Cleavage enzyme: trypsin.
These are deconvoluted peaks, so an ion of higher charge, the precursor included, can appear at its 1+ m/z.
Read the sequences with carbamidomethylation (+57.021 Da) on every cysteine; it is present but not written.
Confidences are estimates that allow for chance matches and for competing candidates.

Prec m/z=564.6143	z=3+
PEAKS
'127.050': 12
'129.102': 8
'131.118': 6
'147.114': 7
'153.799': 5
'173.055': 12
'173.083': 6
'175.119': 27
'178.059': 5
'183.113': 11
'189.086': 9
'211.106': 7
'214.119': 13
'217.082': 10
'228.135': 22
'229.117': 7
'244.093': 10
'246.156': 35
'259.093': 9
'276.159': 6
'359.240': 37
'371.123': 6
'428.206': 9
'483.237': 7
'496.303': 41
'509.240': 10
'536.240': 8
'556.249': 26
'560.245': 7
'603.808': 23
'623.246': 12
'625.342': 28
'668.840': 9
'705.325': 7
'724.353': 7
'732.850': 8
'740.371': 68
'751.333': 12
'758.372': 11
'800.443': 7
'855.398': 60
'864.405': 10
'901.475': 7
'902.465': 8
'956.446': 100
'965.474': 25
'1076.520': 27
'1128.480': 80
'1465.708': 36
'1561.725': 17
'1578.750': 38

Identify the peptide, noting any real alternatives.
1. LNEELQTLKDDM(ox)AR, probability 99%

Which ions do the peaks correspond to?
y1 (175.119), y2 (246.156), y5 (623.246), y6 (751.333), y8 (965.474), y8^2 (483.237), y10^2 (603.808), y12^2 (732.850), y13 (1578.750), b2 (228.135), y8-CH4SO (901.475), y9-NH3 (1076.520), y12-NH3^2 (724.353), y13-NH3 (1561.725), b2-NH3 (211.106)

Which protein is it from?
Nucleoprotein TPR (LOC113495827, A0A7E5VQQ7, Trichoplusia ni), residues 1433 to 1446.

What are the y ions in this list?
y1, y2, y5, y6, y8, y10, y12 and y13.

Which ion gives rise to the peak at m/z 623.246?
The signal at m/z 623.246 is annotated y5: the last 5 residues (DDMAR), charge 1+.

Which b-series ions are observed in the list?
b2.